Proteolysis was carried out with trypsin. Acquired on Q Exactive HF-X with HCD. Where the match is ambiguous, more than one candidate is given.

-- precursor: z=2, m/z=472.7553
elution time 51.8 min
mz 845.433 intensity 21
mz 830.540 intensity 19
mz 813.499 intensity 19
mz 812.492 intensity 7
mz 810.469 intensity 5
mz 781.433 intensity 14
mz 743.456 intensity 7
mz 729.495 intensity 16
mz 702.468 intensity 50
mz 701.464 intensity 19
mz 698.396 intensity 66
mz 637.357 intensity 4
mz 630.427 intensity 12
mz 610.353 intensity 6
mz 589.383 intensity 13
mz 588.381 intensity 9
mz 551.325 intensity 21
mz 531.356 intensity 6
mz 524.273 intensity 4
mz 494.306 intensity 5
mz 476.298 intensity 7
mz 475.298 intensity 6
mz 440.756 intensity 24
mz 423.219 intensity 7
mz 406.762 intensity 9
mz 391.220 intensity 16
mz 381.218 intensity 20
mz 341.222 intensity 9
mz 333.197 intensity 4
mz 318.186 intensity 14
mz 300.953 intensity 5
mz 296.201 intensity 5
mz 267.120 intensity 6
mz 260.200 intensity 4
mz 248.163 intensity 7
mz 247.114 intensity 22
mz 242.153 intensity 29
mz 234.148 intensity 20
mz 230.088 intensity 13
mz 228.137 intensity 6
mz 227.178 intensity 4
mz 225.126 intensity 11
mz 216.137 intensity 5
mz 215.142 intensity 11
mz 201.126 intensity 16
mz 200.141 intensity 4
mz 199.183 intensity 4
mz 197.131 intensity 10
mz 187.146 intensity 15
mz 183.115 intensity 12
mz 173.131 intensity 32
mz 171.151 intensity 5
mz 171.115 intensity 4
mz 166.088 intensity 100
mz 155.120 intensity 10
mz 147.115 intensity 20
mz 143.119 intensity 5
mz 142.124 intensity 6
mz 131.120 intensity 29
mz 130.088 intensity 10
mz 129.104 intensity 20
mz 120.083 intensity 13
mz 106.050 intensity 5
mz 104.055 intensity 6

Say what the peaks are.
147.12 (y1) | 234.15 (y2) | 381.22 (y3) | 494.31 (y4) | 551.33 (y5) | 698.40 (y6) | 845.43 (y7) | 423.22 (y7++) | 247.11 (b2) | 129.10 (y1-H2O) | 130.09 (y1-NH3) | 216.14 (y2-H2O) | 781.43 (y7-CH4SO) | 391.22 (y7-CH4SO++) | 183.12 (b2-CH4SO) | 440.76 (prec-CH4SO++) | 318.19 (internal FGL) | 104.06 (immonium M) | 120.08 (immonium F)

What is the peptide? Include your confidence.
VM(+15.99)FGLFSK [confident]

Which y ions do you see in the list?
y1, y2, y3, y4, y5, y6 and y7.

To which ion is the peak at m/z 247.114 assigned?
The ion at m/z 247.114 is b2, corresponding to the first 2 residues (VM), charge 1+.